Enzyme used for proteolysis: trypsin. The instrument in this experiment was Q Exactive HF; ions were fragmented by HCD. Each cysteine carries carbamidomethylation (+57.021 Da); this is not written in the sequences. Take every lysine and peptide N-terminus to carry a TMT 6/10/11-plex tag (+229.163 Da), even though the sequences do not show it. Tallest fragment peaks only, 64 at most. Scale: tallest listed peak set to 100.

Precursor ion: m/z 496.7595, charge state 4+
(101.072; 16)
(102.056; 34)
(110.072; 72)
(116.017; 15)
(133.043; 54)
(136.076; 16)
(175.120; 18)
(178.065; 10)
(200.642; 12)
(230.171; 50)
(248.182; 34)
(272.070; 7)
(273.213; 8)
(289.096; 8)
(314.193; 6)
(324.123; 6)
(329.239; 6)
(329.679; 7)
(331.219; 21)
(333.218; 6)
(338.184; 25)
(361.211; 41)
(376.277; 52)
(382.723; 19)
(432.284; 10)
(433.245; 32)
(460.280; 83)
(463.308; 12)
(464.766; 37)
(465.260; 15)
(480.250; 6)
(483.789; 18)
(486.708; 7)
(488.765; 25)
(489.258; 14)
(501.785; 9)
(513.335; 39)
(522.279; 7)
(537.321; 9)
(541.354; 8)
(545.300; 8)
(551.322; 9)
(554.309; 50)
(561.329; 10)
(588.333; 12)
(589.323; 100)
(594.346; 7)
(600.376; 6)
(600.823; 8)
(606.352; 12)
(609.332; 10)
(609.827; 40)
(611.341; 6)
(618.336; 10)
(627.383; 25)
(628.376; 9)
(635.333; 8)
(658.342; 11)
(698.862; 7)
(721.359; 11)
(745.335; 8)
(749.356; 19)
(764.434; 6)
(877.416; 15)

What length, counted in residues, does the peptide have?
It has 12 residues.

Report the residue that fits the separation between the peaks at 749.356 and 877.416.
The separation is 128.060, consistent with glutamine (Q) at residue mass 128.059.

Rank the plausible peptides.
1) MVECQLETHNHK: 0.99

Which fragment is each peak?
376.28: y1+
513.34: y2+
627.38: y3+
314.19: y3++
764.43: y4+
382.72: y4++
433.25: y5++
554.31: y7++
618.34: y8++
361.21: b1+
460.28: b2+
589.32: b3+
749.36: b4+
877.42: b5+
488.77: y6-H2O++
489.26: y6-NH3++
545.30: y7-H2O++
609.33: y8-H2O++
609.83: y8-NH3++
333.22: a1+
432.28: a2+
561.33: a3+
721.36: a4+
289.10: internal CQ
101.07: Imm-Q
102.06: Imm-E
110.07: Imm-H
133.04: Imm-C(cam)
230.17: intact tag

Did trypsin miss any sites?
Zero.

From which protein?
non-specific serine/threonine protein kinase (Wnk2, A0A0G2KAS8), residues 1153 to 1164; it is shared, with other genes numbering 1.

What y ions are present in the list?
y1, y2, y3, y4, y5, y7 and y8.

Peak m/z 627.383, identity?
You are looking at y3+ at m/z 627.383, which corresponds to the last 3 residues (NHK), charge 1+.